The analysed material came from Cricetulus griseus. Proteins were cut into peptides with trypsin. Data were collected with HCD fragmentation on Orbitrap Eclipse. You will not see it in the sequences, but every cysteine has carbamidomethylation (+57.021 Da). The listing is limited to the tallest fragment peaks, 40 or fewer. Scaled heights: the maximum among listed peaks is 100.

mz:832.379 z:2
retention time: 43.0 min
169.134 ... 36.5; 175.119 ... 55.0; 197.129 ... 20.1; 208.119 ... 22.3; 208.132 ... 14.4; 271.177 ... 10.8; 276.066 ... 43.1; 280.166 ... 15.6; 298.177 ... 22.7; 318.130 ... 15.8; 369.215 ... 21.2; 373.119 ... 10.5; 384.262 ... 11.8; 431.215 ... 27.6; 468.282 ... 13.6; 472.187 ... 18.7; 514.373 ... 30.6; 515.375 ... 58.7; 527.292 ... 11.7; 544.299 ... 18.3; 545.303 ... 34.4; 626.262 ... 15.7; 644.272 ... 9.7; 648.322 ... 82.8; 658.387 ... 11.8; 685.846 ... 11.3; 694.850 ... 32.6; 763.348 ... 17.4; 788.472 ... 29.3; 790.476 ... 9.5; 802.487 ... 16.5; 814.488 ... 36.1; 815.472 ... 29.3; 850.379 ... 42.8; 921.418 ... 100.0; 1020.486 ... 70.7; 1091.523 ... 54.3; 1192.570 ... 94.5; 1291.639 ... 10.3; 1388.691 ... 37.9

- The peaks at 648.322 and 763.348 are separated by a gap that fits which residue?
  The separation is 115.026, consistent with aspartate (D) at residue mass 115.027.

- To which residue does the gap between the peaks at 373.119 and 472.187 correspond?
  Gap: 99.068 | Match: valine (V) | Residue mass: 99.068

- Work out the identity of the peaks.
    648.322 y6
  763.348 y7
  850.379 y8
  921.418 y9
  1020.486 y10
  1091.523 y11
  1192.570 y12
  1291.639 y13
  1388.691 y14
  694.850 y14++
  276.066 b2
  373.119 b3
  472.187 b4
  644.272 b6
  685.846 y14-H2O++
  626.262 b6-H2O
  169.134 internal-PV-CO
  197.129 internal-PV
  280.166 internal-PVT-H2O
  298.177 internal-PVT
  318.130 internal-TSE
  369.215 internal-PVTA
  468.282 internal-PVTAV

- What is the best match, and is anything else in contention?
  {"DCPVTAVASDPTSESK": "99%"}

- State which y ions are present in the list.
  y6, y7, y8, y9, y10, y11, y12, y13 and y14.

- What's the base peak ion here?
  m/z 921.418 is labelled y9, which refers to the last 9 residues (ASDPTSESK), charge 1+.

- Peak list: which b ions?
  b2, b3, b4 and b6.

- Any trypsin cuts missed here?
  Zero.